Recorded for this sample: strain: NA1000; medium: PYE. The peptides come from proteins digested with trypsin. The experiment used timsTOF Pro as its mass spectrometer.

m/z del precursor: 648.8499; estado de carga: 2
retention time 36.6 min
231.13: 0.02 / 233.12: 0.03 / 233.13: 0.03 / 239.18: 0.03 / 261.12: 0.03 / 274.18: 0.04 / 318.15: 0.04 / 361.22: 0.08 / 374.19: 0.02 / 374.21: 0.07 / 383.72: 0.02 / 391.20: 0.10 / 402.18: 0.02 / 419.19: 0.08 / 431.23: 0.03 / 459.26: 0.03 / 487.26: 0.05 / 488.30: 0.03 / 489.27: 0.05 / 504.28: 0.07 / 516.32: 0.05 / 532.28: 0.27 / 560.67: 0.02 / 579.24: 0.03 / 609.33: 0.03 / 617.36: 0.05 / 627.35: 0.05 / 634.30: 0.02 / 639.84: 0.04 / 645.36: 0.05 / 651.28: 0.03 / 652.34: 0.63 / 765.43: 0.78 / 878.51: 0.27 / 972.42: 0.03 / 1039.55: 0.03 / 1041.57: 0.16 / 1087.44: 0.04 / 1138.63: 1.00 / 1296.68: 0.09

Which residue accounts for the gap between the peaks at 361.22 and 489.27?
Subtraction gives 128.05, which matches the residue mass of glutamine (Q) (128.06).

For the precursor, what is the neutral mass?
Using (m/z − 1.00728) × 2, the mass is 1295.685 Da.

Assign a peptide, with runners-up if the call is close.
TGPYLLYQSVR (confident)

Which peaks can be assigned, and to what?
  274.18 y2
  361.22 y3
  489.27 y4
  652.34 y5
  765.43 y6
  878.51 y7
  1041.57 y8
  1138.63 y9
  419.19 b4
  532.28 b5
  645.36 b6
  374.21 y6-H2O 2+
  627.35 b6-H2O
  391.20 a4
  504.28 a5
  639.84 p-H2O 2+
  233.13 int. PY-CO
  261.12 int. PY
  318.15 int. GPY
  431.23 int. GPYL

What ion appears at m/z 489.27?
The peak at m/z 489.27 comes from y4, that is, the last 4 residues (QSVR), charge 1+.

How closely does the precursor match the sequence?
-1.6 ppm, based on a calculated m/z of 648.8510.

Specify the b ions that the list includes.
b4, b5 and b6.

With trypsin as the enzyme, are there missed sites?
Count: 0.